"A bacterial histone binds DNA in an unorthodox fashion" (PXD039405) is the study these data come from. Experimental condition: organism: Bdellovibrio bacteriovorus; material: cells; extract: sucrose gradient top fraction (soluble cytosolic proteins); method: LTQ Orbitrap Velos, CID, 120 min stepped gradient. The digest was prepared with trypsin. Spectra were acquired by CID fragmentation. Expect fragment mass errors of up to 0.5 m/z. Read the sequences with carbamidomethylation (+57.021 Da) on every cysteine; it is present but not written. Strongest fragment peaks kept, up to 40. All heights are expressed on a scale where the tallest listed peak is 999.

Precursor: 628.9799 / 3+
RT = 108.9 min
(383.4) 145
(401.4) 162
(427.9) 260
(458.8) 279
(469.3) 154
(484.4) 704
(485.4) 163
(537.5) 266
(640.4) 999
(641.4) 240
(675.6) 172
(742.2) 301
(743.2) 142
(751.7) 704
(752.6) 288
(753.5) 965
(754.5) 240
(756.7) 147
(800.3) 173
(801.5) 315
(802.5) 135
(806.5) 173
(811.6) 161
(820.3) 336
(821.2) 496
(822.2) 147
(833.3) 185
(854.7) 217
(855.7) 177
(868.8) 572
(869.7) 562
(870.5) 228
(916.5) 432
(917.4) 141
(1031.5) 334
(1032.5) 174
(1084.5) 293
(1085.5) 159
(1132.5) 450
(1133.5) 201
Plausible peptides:
1) SRPLDAITDDWMTHVK (prob. 99%)
Molecular formula: C82H129N23O26S | Precursor error: -1.1 ppm | Matched intensity: 65% | Cleavages seen: 8 of 15
Assigned peaks:
m/z 640.4: b6
m/z 753.5: b7
m/z 484.4: y4
m/z 751.7: b13²⁺
m/z 1132.5: y9
m/z 916.5: y7
m/z 820.3: b14²⁺
m/z 1031.5: y8
m/z 801.5: y6
m/z 1084.5: b10
m/z 458.8: y7²⁺
m/z 427.9: b8²⁺
m/z 641.4: b6+i
m/z 754.5: b7+i
m/z 854.7: b8
m/z 1133.5: y9+i
m/z 1032.5: y8+i
m/z 401.4: y6²⁺
m/z 811.6: b14-H2O²⁺
m/z 1085.5: b10+i
m/z 383.4: y3
m/z 917.4: y7+i
m/z 802.5: y6+i